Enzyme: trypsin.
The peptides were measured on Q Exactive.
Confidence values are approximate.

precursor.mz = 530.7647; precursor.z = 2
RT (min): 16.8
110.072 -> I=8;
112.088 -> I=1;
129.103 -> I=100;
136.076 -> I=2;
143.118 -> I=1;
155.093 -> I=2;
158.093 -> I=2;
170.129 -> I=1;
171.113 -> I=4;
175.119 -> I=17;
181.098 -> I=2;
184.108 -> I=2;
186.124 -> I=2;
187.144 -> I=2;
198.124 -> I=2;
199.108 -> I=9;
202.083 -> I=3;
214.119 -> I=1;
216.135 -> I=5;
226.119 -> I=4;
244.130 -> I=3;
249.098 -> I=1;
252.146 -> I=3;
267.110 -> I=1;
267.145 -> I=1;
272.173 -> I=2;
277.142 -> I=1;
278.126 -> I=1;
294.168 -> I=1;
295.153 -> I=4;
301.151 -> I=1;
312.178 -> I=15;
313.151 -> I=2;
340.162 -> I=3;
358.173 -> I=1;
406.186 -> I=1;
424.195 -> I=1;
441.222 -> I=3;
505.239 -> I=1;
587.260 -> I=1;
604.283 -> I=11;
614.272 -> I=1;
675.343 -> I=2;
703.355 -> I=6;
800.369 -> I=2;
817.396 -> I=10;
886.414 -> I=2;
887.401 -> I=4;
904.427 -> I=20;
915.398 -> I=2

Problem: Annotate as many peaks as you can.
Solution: 129.103 (a1) | 904.427 (y7) | 175.119 (y1) | 312.178 (y2) | 604.283 (y4) | 817.396 (y6) | 110.072 (imm. H) | 703.355 (y5) | 216.135 (a2) | 887.401 (y7-NH3) | 226.119 (b2-H2O) | 295.153 (y2-NH3) | 340.162 (b3-H2O) | 202.083 (internal-SN) | 244.130 (b2) | 441.222 (y3) | 800.369 (y6-NH3) | 158.093 (y1-NH3) | 886.414 (b7) | 186.124 (internal-NV-CO) | 136.076 (imm. Y) | 358.173 (b3) | 249.098 (internal-EH-H2O) | 587.260 (y4-NH3) | 214.119 (internal-NV) | 301.151 (internal-SNV) | 112.088 (imm. R-NH3) | 424.195 (y3-NH3) | 267.110 (internal-EH) | 294.168 (y2-H2O)

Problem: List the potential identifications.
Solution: [Carbamidomethyl]-VSNVYEHR (confidence 90%)

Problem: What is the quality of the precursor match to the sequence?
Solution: Referenced to the computed m/z of 530.7622, the error is +4.8 ppm.

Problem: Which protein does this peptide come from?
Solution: Fetuin B (FETUB, F6RRV1), residues 72 to 79.

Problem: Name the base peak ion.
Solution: The peak at m/z 129.103 is a1: the first residue (V), charge 1+, minus CO.